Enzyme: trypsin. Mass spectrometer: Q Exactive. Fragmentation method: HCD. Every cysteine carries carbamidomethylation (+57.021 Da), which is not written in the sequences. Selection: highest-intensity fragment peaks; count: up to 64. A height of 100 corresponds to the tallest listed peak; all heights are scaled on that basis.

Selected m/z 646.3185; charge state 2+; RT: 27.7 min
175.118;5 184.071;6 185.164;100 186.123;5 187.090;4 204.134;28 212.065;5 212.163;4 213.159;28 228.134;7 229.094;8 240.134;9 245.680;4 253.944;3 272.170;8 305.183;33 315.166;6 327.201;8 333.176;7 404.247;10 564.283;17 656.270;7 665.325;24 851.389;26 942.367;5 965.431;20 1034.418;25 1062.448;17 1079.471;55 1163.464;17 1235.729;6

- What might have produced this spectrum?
  VINNGETCVSAK (99%)

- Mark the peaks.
  185.164 -> a2, 213.159 -> b2, 228.134 -> internal IN, 229.094 -> internal NN, 305.183 -> y3, 327.201 -> b3, 404.247 -> y4, 564.283 -> y5, 665.325 -> y6, 851.389 -> y8, 965.431 -> y9, 1062.448 -> y10-NH3, 1079.471 -> y10

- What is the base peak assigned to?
  Identity of m/z 185.164: a2 - the first 2 residues (VI), charge 1+, minus CO.

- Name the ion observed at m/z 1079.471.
  Peak at m/z 1079.471, assigned y10: the last 10 residues (NNGETCVSAK), charge 1+.